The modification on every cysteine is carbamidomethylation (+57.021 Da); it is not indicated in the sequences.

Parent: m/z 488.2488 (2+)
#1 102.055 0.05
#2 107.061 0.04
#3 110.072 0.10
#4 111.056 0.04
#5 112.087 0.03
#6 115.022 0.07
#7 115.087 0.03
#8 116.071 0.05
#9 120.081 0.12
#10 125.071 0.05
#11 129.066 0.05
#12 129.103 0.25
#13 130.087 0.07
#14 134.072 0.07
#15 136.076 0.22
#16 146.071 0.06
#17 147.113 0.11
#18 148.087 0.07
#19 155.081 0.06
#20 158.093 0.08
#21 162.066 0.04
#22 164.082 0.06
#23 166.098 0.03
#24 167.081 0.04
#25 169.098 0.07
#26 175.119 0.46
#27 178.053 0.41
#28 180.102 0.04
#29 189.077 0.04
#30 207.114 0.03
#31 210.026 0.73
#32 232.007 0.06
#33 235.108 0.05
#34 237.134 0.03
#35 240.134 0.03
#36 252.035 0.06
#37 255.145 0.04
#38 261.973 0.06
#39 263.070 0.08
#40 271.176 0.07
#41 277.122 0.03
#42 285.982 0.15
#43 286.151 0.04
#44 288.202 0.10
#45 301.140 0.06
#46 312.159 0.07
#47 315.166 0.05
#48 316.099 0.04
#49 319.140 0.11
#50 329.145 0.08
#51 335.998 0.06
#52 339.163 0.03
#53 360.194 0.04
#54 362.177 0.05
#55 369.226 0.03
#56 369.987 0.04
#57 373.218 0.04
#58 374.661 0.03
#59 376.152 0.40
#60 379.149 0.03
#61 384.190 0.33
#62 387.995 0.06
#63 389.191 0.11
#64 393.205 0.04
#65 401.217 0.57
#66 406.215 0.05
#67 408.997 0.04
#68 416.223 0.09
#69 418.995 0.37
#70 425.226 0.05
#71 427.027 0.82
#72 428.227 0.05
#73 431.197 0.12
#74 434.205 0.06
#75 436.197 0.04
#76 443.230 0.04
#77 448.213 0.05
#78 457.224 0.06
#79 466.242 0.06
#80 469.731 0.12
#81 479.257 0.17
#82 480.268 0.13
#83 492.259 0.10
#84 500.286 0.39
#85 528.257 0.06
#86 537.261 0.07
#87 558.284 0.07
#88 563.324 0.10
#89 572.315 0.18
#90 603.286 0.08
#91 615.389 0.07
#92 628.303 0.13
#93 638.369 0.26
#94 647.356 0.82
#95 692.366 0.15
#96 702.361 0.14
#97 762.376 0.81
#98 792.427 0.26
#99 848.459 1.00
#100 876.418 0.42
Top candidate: VNDFVPER
Estimated probability: 99%
Modified residues: none; Explained intensity: 30%; Cleavages seen: 6 of 7; Protein match: Uncharacterized protein (CHLRE_07g340850v5, A8ITR3); Residues: 537-544; Taxon: Chlamydomonas reinhardtii; Order taken from the database: P6-E7
Fragment assignments:
imm. E: 102.055
imm. R-NH3: 112.087
imm. F: 120.081
y1-NH3: 158.093
y1: 175.119
y2-H2O: 286.151
b3: 329.145
y3-NH3: 384.190
y3: 401.217
y4: 500.286
y5: 647.356
y6: 762.376
y7: 876.418

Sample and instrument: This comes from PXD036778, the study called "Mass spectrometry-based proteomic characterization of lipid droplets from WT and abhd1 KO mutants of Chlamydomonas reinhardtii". The sample analysed here came from Chlamydomonas reinhardtii. The sample: material: isolated lipid droplets; treatment: nitrogen starvation; genotype: wild type. The protease here was trypsin. The measurements were made on Q Exactive HF.